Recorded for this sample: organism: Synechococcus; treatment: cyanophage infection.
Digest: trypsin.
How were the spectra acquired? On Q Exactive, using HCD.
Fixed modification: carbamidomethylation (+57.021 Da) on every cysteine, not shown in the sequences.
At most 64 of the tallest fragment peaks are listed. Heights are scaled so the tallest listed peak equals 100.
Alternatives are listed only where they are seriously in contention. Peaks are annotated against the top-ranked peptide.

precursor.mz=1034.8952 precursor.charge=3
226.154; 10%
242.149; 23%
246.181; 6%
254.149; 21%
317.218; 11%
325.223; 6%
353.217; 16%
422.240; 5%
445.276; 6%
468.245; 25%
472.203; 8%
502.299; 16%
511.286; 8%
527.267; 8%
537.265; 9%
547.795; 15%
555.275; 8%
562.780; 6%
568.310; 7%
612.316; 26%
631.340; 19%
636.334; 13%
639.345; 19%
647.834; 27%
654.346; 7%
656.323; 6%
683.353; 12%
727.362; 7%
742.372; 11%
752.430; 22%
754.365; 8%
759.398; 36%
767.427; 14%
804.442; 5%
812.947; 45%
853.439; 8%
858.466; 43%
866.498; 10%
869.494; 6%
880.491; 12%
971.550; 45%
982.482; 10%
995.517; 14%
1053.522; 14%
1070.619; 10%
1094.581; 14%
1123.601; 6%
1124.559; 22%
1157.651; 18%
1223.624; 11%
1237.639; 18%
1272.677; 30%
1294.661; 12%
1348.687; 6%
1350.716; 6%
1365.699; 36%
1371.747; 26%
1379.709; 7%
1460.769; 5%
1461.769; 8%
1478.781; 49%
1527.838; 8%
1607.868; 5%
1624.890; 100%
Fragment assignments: y2 = 246.18, y3 = 317.22, y4 = 445.28, y5 = 502.30, y6 = 631.34, y7 = 759.40, y8 = 858.47, y9 = 971.55, y10 = 1070.62, y11 = 1157.65, y12 = 1272.68, y13 = 1371.75, y15 = 1527.84, y16 = 1624.89, y16^2+ = 812.95, y17^2+ = 869.49, b2 = 242.15, b5 = 568.31, b6 = 639.35, b7 = 752.43, b8 = 880.49, b9 = 995.52, b10 = 1094.58, b11 = 1223.62, b12 = 1294.66, b13 = 1365.70, b14 = 1478.78, y7-17 = 742.37, y16-17 = 1607.87, y16-17^2+ = 804.44, b4-18 = 422.24, b14-18 = 1460.77, internal PGV = 254.15, internal AALP = 353.22, internal PGVVD = 468.25, internal QDVE = 472.20, internal PTQAI = 511.29, internal PGVVDS = 555.28, b14-18 isotope = 1461.77
Proposed sequence: LQPTQAIQDVEAALPGVVDSVLVQEGQAVK 99%
Modified residues: none | Molecular formula: C136H228N36O46 | Calculated monoisotopic mass: 3101.6608 Da | Precursor mass error: +0.9 ppm | Bonds covered: 24 of 29 | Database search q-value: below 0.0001 | Precursor neutral mass: 3101.664 Da